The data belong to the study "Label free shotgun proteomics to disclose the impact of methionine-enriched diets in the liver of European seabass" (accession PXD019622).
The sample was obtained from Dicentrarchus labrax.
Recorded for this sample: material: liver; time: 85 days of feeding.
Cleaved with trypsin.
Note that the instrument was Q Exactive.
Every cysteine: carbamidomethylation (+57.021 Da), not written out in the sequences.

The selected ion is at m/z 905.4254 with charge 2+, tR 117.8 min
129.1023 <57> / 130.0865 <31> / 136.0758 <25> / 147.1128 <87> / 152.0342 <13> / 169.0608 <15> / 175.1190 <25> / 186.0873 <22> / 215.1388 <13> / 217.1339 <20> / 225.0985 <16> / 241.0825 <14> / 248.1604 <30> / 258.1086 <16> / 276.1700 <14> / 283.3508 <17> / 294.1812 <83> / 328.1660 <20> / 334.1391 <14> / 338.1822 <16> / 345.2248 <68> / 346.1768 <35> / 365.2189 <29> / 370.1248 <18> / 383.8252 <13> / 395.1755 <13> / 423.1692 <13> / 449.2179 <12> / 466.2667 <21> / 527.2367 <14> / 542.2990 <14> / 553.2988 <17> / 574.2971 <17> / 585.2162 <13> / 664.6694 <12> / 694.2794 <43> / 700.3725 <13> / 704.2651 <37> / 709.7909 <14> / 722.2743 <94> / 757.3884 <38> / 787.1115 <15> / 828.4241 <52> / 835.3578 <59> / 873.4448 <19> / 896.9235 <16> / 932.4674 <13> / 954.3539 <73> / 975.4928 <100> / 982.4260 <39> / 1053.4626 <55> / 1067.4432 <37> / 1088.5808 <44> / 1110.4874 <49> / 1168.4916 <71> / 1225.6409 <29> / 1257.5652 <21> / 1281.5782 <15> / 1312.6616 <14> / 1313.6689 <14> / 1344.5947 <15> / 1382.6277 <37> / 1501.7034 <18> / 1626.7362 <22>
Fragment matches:
129.10 y(1)-H2O+
130.09 y(1)-NH3+
147.11 y(1)+
225.10 internal SH
241.08 b(2)+
258.11 internal EQ
276.17 y(2)-H2O+
294.18 y(2)+
338.18 internal SHL
365.22 y(3)+
370.12 b(3)+
466.27 y(4)+
527.24 b(9)++
553.30 y(5)+
585.22 b(5)+
694.28 a(6)+
700.37 y(6)+
704.27 b(6)-H2O+
722.27 b(6)+
757.39 y(7)+
828.42 y(8)+
835.36 b(7)+
896.92 p-NH3++
975.49 y(9)+
982.43 b(8)+
1053.46 b(9)+
1088.58 y(10)+
1110.49 b(10)+
1225.64 y(11)+
1257.57 b(11)+
1312.66 y(12)+
1313.67 y(12)+ isotope
1344.59 b(12)+
Assignment: [Gln->pyro-Glu]-QEEQSHLFAGFSTAFK
Confidence: 0.99
Molecular formula: C83H116N20O26
Calculated monoisotopic mass: 1808.8370 Da
Mass error: -0.4 ppm
Bonds covered: 14 of 15
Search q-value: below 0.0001
Protein match: Cystathionine gamma-lyase (cth, A0A8C4GTD9)
Species: Dicentrarchus labrax
Neutral mass: 1808.836 Da
Residues the ladder does not order: Q1-E2